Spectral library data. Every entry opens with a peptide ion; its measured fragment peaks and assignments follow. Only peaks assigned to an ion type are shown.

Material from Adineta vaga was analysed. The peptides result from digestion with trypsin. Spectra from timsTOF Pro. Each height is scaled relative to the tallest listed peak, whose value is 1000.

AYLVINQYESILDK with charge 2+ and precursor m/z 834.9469
235.108 : 276 = b2
262.139 : 111 = y2
348.193 : 1000 = b3
375.223 : 230 = y3
447.262 : 814 = b4
488.309 : 104 = y4
489.304 : 118 = YLVI internal
560.345 : 209 = b5
575.344 : 322 = y5
611.824 : 96 = y10^2
704.388 : 264 = y6
709.384 : 69 = y12-NH3^2
717.895 : 169 = y12^2
867.446 : 457 = y7
978.482 : 104 = y8-NH3
995.509 : 314 = y8
1092.521 : 65 = y9-NH3
1109.547 : 801 = y9
1222.633 : 819 = y10
1321.689 : 342 = y11
Estimated confidence: 0.99

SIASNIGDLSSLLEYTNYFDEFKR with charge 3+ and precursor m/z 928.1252
272.159 : 102 = b3
273.119 : 70 = ASN internal
359.196 : 100 = b4
386.204 : 100 = IASN internal
455.227 : 233 = b5-H2O
473.237 : 218 = b5
558.327 : 127 = a6
568.310 : 178 = b6-H2O
569.298 : 215 = b6-NH3
579.327 : 109 = y4
586.321 : 391 = b6
691.825 : 73 = y10^2
694.350 : 90 = y5
758.367 : 72 = b8
812.886 : 66 = y12^2
841.420 : 93 = y6
912.944 : 69 = y14^2
922.457 : 117 = p-NH3^3
956.459 : 178 = y15^2
1004.486 : 76 = y7
1013.002 : 139 = y16^2
1070.514 : 155 = y17^2
1099.025 : 1000 = y18^2
1118.525 : 75 = y8
1155.569 : 251 = y19^2
1212.588 : 197 = y20^2
1219.575 : 82 = y9
1256.106 : 282 = y21^2
1291.625 : 318 = y22^2
Estimated confidence: 0.99

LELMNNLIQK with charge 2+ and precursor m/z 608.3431
215.139 : 104 = a2
243.134 : 182 = b2
275.172 : 81 = y2
342.178 : 65 = NNL internal
388.257 : 200 = y3
455.262 : 153 = NNLI internal
473.222 : 231 = LMNN internal
487.279 : 95 = y8^2
501.339 : 63 = y4
601.304 : 62 = b5
615.382 : 195 = y5
687.347 : 70 = a6
697.336 : 193 = b6-H2O
698.326 : 134 = b6-NH3
712.396 : 86 = y6-NH3
715.346 : 161 = b6
729.427 : 1000 = y6
828.438 : 130 = b7
843.445 : 131 = y7-NH3
860.469 : 968 = y7
973.552 : 871 = y8
1084.583 : 75 = y9-H2O
1102.593 : 209 = y9
Estimated confidence: 0.99